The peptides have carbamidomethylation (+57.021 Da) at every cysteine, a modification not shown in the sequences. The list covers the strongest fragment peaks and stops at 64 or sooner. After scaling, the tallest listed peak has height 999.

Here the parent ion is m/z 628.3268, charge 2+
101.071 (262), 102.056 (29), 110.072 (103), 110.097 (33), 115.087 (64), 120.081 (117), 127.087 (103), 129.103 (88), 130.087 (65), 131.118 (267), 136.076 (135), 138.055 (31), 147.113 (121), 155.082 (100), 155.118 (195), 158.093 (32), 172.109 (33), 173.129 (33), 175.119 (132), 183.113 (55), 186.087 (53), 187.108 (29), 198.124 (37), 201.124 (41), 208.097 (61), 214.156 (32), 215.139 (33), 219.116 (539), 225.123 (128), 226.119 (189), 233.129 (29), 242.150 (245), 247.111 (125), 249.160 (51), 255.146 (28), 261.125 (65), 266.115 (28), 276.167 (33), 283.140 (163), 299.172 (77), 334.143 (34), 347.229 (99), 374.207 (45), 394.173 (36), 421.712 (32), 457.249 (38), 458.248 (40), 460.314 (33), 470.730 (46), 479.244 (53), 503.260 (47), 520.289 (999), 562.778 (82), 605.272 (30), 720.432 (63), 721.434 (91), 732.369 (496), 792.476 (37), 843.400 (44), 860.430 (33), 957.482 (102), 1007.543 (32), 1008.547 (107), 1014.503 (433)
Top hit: IQGPQPDPFTR (very high)
Error: +2.7 ppm
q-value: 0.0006
From protein: Mitochondrial 2-oxodicarboxylate carrier (slc-25a21, O62347)
Residues: 225-235
Measured neutral mass: 1254.639 Da
Residues whose order the peaks leave open: I1-Q2, P6-D7, P8-F9
Fragment assignments:
mz,ion
520.289,y4
732.369,y6
1014.503,y9
101.071,Q immonium
242.150,b2
226.119,int(PQ)
283.140,int(QGP)
175.119,y1
225.123,b2-NH3
120.081,F immonium
127.087,int(GP-CO)
957.482,y8
155.082,int(GP)
562.778,y10-H2O++
299.172,b3
479.244,y8++
186.087,int(QG)
503.260,y4-NH3
470.730,y8-NH3++
843.400,y7-NH3
198.124,int(PQ-CO)
276.167,y2
860.430,y7
421.712,y7-H2O++
214.156,a2
158.093,y1-NH3

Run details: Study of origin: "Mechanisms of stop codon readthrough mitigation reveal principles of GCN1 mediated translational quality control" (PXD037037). Species listed for the study: Caenorhabditis elegans and Homo sapiens. Proteins were cut into peptides with trypsin. How were the spectra acquired? On Q Exactive HF, using HCD.